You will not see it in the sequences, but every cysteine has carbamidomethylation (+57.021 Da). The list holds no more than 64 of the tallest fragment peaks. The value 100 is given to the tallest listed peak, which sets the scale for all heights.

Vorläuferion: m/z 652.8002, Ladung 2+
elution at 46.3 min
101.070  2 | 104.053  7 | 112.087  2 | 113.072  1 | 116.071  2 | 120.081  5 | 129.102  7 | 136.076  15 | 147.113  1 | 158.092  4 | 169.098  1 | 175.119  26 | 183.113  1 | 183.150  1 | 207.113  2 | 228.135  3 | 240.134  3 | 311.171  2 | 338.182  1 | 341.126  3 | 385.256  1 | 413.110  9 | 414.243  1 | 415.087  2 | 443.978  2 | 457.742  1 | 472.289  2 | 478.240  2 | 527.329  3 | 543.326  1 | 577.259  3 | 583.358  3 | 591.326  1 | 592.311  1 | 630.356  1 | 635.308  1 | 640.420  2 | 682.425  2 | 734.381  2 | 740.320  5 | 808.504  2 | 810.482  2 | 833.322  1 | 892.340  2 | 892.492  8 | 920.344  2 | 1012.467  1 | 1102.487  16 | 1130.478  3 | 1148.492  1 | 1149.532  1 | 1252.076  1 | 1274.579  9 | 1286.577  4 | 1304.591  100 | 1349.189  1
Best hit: SGMDYVSASPLR + a sodium ion in place of a proton (+21.982 Da) (site open)
How sure: fairly confident, 90%
Measured neutral mass: 1303.586 Da
Identified fragments: 1304.591 (precursor+), 175.119 (y1+), 1102.487 (a11+), 136.076 (Imm-Y), 413.110 (b4+), 892.492 (y8+), 104.053 (Imm-M), 158.092 (y1-NH3+), 1130.478 (b11+), 920.344 (b9+), 112.087 (Imm-R-NH3), 472.289 (y4+), 630.356 (y6+), 385.256 (y3+), 1012.467 (y9-NH3+), 543.326 (y5+)

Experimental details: Experimental condition: material: cell pellet. The proteins were cleaved with trypsin. Instrument for these spectra: Q Exactive.